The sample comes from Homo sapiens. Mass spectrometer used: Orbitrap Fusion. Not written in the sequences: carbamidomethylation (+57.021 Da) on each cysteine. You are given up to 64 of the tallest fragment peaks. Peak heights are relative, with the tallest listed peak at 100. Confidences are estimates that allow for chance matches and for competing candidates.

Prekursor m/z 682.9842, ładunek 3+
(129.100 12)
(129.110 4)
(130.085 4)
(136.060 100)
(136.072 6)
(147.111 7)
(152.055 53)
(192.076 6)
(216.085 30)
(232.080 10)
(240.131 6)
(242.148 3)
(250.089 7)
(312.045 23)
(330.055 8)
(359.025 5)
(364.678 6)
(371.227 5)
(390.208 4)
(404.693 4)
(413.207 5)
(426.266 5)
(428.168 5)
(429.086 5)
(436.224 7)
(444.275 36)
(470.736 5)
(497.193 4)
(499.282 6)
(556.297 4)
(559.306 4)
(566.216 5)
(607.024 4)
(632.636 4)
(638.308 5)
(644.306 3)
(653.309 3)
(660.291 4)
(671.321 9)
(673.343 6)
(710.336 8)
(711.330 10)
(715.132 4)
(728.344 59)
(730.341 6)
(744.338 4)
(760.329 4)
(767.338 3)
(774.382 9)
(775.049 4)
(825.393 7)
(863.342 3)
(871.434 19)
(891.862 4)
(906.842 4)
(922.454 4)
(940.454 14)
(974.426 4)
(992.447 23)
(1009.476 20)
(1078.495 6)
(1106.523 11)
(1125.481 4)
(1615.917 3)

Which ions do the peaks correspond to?
147.111 y1 +K, 444.275 y4 +PTV, 559.306 y5 +D, 673.343 y6 +N, 774.382 y7 +T, 871.434 y8 +P, 436.224 y8 2+, 1125.481 y10 +SS[Phospho], 660.291 y12 2+ +PP, 371.227 b3 +KEL, 499.282 b4 +Q, 556.297 b5 +G, 671.321 b6 +D, 728.344 b7 +G, 364.678 b7 2+, 825.393 b8 +P, 413.207 b8 2+, 922.454 b9 +P, 1009.476 b10 +S, 129.100 y1-H2O, 130.085 y1-NH3, 426.266 y4-H2O, 940.454 y9-H3PO4, 470.736 y9-H3PO4 2+, 240.131 b2-H2O, 653.309 b6-H2O, 710.336 b7-H2O, 711.330 b7-NH3, 404.693 b8-NH3 2+, 992.447 b10-NH3, 1078.495 b11-H3PO4, 242.148 LQ internal, 428.168 PTND internal

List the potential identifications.
KELQGDGPPSS[Phospho]PTNDPTVK 99%

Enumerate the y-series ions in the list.
y1, y4, y5, y6, y7, y8, y10 and y12.

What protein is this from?
Chromodomain-helicase-DNA-binding protein 3 (CHD3, Q12873), residues 703 to 721.